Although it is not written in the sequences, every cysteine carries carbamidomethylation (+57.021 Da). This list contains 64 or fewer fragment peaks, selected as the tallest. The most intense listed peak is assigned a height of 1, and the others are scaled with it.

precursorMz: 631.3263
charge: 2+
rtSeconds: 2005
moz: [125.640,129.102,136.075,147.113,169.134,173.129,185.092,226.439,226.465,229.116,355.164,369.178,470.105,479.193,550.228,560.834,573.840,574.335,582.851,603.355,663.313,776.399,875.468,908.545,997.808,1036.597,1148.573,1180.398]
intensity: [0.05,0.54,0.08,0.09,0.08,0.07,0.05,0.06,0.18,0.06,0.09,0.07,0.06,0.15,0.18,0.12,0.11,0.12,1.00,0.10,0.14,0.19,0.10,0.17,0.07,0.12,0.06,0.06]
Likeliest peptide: LDGTVLLAGCDK (confident, 99%)
Modified residues: only the fixed ones; Chemical formula: C53H92N14O19S; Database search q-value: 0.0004; Observed mass: 1260.638 Da; Stretches of unproven order: G3-T4, G9-D11
Ions assigned: 147.113 is y1; 479.193 is y4; 550.228 is y5; 663.313 is y6; 776.399 is y7; 875.468 is y8; 1148.573 is y11; 229.116 is b2; 129.102 is y1-H2O; 369.178 is b4-H2O

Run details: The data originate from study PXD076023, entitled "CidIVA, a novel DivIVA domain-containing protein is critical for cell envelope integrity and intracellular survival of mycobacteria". Sample conditions: organism: Mycobacterium smegmatis; material: cell lysate immunoprecipitate; treatment: anti-FLAG pull-down; time: 12 h growth. Enzyme used for proteolysis: trypsin. The instrument was orbitrap, and the fragmentation method was HCD.